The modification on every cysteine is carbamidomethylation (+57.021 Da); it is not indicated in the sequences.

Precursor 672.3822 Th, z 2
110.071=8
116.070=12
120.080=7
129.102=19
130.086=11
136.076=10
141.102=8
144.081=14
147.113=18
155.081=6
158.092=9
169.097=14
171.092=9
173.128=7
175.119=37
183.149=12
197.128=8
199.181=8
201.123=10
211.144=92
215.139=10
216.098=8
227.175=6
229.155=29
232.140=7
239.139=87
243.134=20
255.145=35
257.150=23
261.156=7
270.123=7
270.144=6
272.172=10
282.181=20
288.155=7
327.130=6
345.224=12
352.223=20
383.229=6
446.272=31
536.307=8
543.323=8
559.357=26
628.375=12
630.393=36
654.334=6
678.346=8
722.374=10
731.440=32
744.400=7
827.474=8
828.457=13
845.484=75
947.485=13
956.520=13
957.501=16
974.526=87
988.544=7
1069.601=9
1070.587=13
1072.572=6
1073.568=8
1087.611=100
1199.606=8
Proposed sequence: (ac)-TLLENTAITIGR
Reliability: secure, 99%
Elemental formula: C58H102N16O20
Explained intensity: 63%
Cleavages seen: 10 of 11
Protein match: Transportin-1 (TNPO1, Q92973)
Peak assignments:
mz,ion
116.070,a1
158.092,y1-NH3
175.119,y1
197.128,internal-IT-H2O
199.181,internal-LL-CO
215.139,internal-IT
216.098,internal-NT
227.175,internal-LL
229.155,a2
232.140,y2
239.139,b2-H2O
243.134,internal-LE
257.150,b2
345.224,y3
352.223,b3-H2O
446.272,y4
559.357,y5
630.393,y6
731.440,y7
827.474,y8-H2O
828.457,y8-NH3
845.484,y8
956.520,y9-H2O
957.501,y9-NH3
974.526,y9
1069.601,y10-H2O
1070.587,y10-NH3
1087.611,y10

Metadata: The sample was prepared from Homo sapiens. Sample conditions: clinical group: histologically normal; time: adult; material: ovary; extract: SDS-PAGE gel protein fractionation; method: gel fractionation, LTQ Orbitrap Elite; fraction: 09. Protease used: trypsin. Fragmentation was done with HCD.